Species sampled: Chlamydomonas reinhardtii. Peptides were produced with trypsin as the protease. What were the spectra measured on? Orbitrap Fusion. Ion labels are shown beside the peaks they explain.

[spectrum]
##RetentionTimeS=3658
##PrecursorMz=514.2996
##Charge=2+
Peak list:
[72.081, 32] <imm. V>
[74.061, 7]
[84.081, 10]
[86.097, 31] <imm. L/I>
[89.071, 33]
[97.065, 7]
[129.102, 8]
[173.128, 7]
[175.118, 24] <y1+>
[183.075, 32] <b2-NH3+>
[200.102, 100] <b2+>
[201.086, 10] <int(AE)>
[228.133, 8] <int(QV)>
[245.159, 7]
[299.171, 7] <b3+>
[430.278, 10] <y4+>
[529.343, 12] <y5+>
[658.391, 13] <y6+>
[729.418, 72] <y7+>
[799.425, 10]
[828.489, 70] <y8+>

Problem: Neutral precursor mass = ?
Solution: 1026.585 Da [(m/z − 1.00728) × 2].

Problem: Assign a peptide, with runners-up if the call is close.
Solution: AQVAEVAALR
Estimated confidence: 0.99
Also possible: none

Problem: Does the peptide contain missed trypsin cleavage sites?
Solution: Count: 0.

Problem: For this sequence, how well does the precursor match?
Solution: The computed m/z is 514.2984; the error is therefore +2.4 ppm.

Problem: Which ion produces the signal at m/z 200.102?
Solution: m/z 200.102 is due to b2+, that is, the first 2 residues (AQ), charge 1+.